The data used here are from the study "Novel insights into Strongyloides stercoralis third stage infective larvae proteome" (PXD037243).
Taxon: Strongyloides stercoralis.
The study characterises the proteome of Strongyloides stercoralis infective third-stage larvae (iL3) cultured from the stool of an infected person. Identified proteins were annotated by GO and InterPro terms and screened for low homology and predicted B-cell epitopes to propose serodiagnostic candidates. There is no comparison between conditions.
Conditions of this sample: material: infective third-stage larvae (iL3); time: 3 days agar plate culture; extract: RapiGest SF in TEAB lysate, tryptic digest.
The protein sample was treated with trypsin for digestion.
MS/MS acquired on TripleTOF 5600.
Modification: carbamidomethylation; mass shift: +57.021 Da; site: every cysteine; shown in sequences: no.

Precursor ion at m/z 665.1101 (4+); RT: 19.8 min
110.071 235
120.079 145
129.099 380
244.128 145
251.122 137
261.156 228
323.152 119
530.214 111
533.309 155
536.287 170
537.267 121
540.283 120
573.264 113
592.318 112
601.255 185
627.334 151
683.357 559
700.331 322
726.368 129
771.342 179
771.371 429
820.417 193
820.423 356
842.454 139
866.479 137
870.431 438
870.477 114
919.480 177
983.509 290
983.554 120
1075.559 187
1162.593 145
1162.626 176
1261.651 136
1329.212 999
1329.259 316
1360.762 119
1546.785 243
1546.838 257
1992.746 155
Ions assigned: 110.07 -> Imm-H, 120.08 -> Imm-F, 244.13 -> y2-NH3, 251.12 -> a2, 261.16 -> y2, 530.21 -> b4, 536.29 -> y4, 573.26 -> a5, 601.26 -> b5, 683.36 -> y5, 700.33 -> b6, 771.37 -> b7, 820.42 -> y6, 820.42 -> b16++, 870.43 -> b8, 919.48 -> y7, 983.51 -> b9, 1075.56 -> y9, 1162.59 -> y10, 1261.65 -> y11, 1329.21 -> p++, 1360.76 -> y12, 1546.79 -> y14
Sequence: MFNHAVAVLKGEVVSGVVHFFQNK
How sure: 0.99
Molecular formula: C123H189N33O31S | Calculated mass: 2656.3948 Da | Precursor error: +6.2 ppm | Explained intensity: 68% | Cleavages seen: 17 of 23 | Protein: Superoxide dismutase [Cu-Zn] (A0A0K0EHJ3) | Organism: Strongyloides stercoralis